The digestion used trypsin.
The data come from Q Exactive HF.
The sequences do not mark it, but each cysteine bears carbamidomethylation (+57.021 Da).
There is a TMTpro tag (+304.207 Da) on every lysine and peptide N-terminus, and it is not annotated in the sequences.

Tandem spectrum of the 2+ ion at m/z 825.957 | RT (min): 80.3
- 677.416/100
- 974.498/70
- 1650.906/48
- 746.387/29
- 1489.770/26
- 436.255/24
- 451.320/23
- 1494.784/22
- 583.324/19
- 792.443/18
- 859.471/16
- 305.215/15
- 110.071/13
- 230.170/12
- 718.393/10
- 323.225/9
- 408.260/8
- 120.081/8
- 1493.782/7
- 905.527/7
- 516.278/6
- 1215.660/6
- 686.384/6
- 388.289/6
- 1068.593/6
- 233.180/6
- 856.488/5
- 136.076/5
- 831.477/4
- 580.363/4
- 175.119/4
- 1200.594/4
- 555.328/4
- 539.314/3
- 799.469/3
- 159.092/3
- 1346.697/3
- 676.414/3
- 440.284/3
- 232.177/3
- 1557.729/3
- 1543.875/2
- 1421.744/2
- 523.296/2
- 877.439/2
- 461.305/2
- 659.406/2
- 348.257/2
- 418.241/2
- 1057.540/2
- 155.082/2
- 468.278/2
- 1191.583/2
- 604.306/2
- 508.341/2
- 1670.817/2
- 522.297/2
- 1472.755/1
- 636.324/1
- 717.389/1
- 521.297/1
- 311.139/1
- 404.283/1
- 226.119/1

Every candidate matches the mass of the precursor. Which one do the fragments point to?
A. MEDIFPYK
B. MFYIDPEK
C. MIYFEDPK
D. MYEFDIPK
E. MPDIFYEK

Option B. Looking at matched b and y ions, we get 4 for A, 13 for B, 6 for C, 4 for D and 5 for E.

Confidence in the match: confident, 99%
Fragment ions:
451.320 → y1
580.363 → y2
677.416 → y3
792.443 → y4
905.527 → y5
1068.593 → y6
1215.660 → y7
436.255 → b1
583.324 → b2
746.387 → b3
859.471 → b4
974.498 → b5
1200.594 → b7
659.406 → y3-H2O
408.260 → a1
555.328 → a2
718.393 → a3
831.477 → a4
1650.906 → precursor
311.139 → internal FY
120.081 → immonium F
136.076 → immonium Y
305.215 → tag ion